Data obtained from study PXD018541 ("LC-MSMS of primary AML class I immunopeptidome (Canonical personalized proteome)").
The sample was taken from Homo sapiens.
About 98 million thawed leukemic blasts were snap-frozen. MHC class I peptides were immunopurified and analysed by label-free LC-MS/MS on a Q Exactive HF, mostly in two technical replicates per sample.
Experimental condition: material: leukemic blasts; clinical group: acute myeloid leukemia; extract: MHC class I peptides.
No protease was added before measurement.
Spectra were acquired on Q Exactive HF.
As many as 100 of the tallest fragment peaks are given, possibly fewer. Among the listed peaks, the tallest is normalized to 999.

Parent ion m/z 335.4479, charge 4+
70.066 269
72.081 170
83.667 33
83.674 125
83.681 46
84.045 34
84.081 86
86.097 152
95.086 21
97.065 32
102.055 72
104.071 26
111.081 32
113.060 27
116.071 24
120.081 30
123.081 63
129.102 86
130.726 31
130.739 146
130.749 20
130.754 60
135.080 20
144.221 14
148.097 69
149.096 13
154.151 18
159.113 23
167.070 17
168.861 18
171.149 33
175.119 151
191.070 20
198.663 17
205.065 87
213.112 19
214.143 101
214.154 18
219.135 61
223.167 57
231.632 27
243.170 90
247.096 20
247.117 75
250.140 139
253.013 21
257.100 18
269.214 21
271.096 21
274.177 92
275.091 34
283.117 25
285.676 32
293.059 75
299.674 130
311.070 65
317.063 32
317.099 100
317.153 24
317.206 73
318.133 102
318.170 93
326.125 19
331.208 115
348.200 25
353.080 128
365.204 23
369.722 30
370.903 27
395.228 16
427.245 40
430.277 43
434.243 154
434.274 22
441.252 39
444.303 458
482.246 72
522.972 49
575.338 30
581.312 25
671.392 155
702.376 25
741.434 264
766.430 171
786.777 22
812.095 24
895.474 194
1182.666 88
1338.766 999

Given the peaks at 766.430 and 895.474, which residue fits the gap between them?
The two peaks differ by 129.044; this matches glutamate (E), residue mass 129.043.

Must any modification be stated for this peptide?
No, none to report.

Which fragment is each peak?
175.119  y1
444.303  y3
741.434  y6
1182.666  y10
250.140  b4^2
299.674  b5^2
348.200  b6^2
766.430  b7
895.474  b8
214.143  y3-NH3^2
482.246  b4-NH3
581.312  b5-NH3
1338.766  precursor
70.066  Imm-P
72.081  Imm-V
84.045  Imm-E-H2O
86.097  Imm-L/I
102.055  Imm-E

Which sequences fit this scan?
RRGEVPAELRR (99%)